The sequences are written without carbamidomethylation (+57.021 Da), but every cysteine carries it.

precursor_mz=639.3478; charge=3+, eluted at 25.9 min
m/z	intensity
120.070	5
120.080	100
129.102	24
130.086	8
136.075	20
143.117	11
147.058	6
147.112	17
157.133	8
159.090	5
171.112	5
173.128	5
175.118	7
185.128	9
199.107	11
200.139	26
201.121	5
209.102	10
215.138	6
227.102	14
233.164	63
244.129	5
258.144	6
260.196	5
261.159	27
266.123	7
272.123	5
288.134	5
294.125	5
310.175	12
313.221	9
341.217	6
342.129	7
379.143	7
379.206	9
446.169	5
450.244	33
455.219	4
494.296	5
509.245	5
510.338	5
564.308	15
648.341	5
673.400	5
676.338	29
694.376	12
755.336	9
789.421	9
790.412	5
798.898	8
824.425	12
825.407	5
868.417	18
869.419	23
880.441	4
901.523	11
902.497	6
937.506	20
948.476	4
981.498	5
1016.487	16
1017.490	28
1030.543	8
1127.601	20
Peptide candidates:
* AHGLAPEIPEDLYHLIK, 0.99
Calculated monoisotopic mass: 1915.0203 Da | Mass error: +0.6 ppm | Cleavages seen: 11 of 16 | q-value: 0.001
Fragment assignments:
b5+	450.244
b7+	676.338
y1-H2O+	129.102
y9+	1127.601
imm Y	136.075
y1+	147.112
y9++	564.308
b2+	209.102
b4+	379.206
internal PEDLYH	755.336
b8+	789.421
y1-NH3+	130.086
y8+	1030.543
b3+	266.123
internal PED	342.129
y5+	673.400
y4+	510.338
y2+	260.196
a7+	648.341

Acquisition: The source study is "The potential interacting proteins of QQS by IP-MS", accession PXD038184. The analysed material came from Arabidopsis thaliana. Conditions of this sample: material: anthers; time: flower stage 12-15; extract: immunoprecipitate. Peptides were generated by digestion with trypsin. Instrument and fragmentation method: LTQ, HCD.